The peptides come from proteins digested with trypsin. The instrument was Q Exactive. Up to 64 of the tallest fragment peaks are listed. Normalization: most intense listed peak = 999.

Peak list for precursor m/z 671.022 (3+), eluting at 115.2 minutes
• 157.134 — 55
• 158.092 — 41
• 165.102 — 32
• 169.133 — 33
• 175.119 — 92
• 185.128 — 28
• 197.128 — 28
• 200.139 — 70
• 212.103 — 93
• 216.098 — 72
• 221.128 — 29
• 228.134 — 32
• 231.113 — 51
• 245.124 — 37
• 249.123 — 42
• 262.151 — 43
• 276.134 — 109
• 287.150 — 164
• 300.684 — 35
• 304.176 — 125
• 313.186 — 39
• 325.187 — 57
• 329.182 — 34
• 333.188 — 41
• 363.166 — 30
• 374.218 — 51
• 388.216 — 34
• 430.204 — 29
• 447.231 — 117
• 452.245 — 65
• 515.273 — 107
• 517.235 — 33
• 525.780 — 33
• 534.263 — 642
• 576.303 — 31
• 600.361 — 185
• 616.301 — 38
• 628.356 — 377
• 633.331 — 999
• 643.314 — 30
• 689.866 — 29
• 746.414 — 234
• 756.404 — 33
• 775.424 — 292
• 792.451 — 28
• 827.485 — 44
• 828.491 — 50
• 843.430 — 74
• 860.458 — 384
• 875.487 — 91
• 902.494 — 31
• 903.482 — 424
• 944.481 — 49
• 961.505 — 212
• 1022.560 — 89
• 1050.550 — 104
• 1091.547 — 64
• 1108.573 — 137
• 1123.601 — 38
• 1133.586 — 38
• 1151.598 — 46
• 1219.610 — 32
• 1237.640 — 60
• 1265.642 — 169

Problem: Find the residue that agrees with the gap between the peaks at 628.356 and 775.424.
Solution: Gap: 147.068 | Match: phenylalanine (F) | Residue mass: 147.068

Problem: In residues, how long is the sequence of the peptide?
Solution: The peptide has 17 residues.

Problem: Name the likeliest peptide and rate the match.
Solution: FRPNIFQFTNIVSNASR 0.99

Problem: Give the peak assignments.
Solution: {"158.09": "y1-NH3", "175.12": "y1", "200.14": "int NI-CO", "212.10": "int PN", "216.10": "int TN", "221.13": "int FT-CO", "228.13": "int NI", "231.11": "int FT-H2O", "245.12": "y2-NH3", "249.12": "int FT", "262.15": "y2", "276.13": "int FQ", "287.15": "b2-NH3", "304.18": "b2", "325.19": "int PNI", "329.18": "int TNI", "333.19": "y3", "363.17": "int FTN", "388.22": "b6++", "430.20": "y4-NH3", "447.23": "y4", "452.25": "b7++", "515.27": "b4", "517.24": "y5-NH3", "525.78": "b8++", "534.26": "y5", "576.30": "b9++", "600.36": "a5", "616.30": "y6-NH3", "628.36": "b5", "633.33": "y6", "689.87": "b11++", "746.41": "y7", "775.42": "b6", "843.43": "y8-NH3", "860.46": "y8", "875.49": "a7", "903.48": "b7", "944.48": "y9-NH3", "961.51": "y9", "1022.56": "a8", "1050.55": "b8", "1091.55": "y10-NH3", "1108.57": "y10", "1123.60": "a9", "1133.59": "b9-H2O", "1151.60": "b9", "1219.61": "y11-NH3", "1237.64": "a10", "1265.64": "b10"}

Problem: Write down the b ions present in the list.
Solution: b2, b4, b5, b6, b7, b8, b9, b10 and b11.

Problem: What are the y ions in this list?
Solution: y1, y2, y3, y4, y5, y6, y7, y8, y9 and y10.

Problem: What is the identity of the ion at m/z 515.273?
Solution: m/z 515.273 is due to b4, that is, the first 4 residues (FRPN), charge 1+.

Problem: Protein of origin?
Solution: Isochorismatase domain containing 2 (A0A8C4DFE2), residues 43 to 59.